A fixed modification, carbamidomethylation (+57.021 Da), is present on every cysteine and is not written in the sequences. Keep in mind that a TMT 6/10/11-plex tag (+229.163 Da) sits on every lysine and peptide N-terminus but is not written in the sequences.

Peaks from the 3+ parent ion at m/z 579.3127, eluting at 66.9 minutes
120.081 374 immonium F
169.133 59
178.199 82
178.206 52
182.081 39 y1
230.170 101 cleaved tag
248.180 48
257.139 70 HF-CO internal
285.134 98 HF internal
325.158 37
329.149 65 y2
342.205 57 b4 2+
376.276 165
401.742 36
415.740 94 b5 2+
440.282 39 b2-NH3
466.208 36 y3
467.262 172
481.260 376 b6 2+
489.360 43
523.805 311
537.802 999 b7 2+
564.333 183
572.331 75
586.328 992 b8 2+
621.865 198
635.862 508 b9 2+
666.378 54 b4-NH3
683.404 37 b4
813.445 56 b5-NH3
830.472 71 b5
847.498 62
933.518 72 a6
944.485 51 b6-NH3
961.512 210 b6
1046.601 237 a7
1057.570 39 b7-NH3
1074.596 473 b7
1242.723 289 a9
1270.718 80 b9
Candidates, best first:
1. ARPEFMLPVHFY [secure]
Monoisotopic mass: 1734.9119 Da; Mass error: +2.5 ppm; Explained intensity: 78%; Bond coverage: 8 of 11; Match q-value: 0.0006; Specificity: one end was not made by the enzyme

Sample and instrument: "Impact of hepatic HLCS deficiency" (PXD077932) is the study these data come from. Biological source: Mus musculus. Sample conditions: run type: fraction series; material: liver; genotype: Hlcs floxed; time: 24 h fasted; tmt mix: eGFP-injected control and iCre-injected Hlcs liver knockout; fraction: 10. For digestion, trypsin was used. Acquisition: HCD on Orbitrap Fusion Lumos.